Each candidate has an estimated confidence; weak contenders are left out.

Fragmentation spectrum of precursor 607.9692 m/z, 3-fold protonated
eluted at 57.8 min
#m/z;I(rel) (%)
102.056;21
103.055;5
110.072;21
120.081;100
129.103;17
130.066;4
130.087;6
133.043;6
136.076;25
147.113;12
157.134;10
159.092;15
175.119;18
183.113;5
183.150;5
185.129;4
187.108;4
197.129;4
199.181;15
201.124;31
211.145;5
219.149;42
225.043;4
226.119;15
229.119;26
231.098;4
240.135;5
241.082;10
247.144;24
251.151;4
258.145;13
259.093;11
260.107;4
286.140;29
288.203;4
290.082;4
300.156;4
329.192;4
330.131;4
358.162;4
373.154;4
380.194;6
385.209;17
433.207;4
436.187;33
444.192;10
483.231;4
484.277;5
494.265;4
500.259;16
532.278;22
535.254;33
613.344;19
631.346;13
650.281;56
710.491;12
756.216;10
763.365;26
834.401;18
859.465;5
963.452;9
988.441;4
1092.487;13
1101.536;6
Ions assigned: immonium E at 102.056, immonium F at 120.081, y1-H2O at 129.103, y2-NH3++ at 130.066, y1-NH3 at 130.087, immonium C(cam) at 133.043, y1 at 147.113, int. AL-CO at 157.134, int. AL at 185.129, int. EV-CO at 201.124, a2 at 219.149, int. EV at 229.119, int. EE-CO at 231.098, int. EE-H2O at 241.082, b2 at 247.144, y2-H2O at 258.145, int. EE at 259.093, int. VC[+57.0215] at 260.107, int. VGE at 286.140, int. C[+57.0215]E at 290.082, int. ALD at 300.156, int. EEA at 330.131, int. VEE at 358.162, int. VGEV at 385.209, int. FVGE at 433.207, y3 at 436.187, b5 at 532.278, y4 at 535.254, b6 at 631.346, y5 at 650.281, y6 at 763.365, y7 at 834.401, b8 at 859.465, y8 at 963.452, y9 at 1092.487
Best candidate: VFVGEVVEEALDVC[+57.0215]EK - 99%
Mods: carbamidomethylation on C14
Formula: C80H128N18O28S
Mass error: -0.5 ppm
Bonds covered: 11 of 15
Protein's organism: Homo sapiens
Neutral mass: 1820.886 Da
Order not fixed by the main ion series: V1-F2, V3-E5, C14-E15

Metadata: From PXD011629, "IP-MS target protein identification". Sample details: material: SDS-PAGE gel band of immunoprecipitate; treatment: immunoprecipitation with monoclonal antibody; extract: antibody pull-down, in-gel digest. Digestion protease: trypsin. MS/MS fragmentation: HCD.